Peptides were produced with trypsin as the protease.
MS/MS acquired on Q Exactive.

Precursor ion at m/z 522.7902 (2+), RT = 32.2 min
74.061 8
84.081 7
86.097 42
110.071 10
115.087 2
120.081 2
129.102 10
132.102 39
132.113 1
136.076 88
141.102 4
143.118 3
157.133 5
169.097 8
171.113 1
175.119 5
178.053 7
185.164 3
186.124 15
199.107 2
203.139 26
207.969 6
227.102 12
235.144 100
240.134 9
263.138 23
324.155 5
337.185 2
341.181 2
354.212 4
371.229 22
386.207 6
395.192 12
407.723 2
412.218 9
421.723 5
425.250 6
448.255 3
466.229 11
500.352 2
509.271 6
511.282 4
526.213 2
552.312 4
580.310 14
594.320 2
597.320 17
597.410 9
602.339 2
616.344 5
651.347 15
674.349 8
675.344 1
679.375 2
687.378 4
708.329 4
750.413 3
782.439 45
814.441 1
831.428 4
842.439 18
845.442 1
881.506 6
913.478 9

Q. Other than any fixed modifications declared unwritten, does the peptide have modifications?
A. No.

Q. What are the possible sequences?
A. YVGKPEPAAL
Match probability: 0.99

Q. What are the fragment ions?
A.
- imm K-NH3, 84.081
- imm L/I, 86.097
- y1, 132.102
- imm Y, 136.076
- int. PA-CO, 141.102
- int. PA, 169.097
- int. GK, 186.124
- int. PE-CO, 199.107
- y2, 203.139
- int. PE, 227.102
- a2, 235.144
- int. PAA, 240.134
- b2, 263.138
- int. PEP, 324.155
- y4, 371.229
- b7++, 386.207
- int. PEPA, 395.192
- int. GKPE, 412.218
- b8++, 421.723
- b4, 448.255
- int. PEPAA, 466.229
- y6, 597.320
- b6, 674.349
- y8, 782.439
- a8, 814.441
- b8, 842.439
- y9, 881.506
- b9, 913.478

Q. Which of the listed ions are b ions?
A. b2, b4, b6, b7, b8 and b9.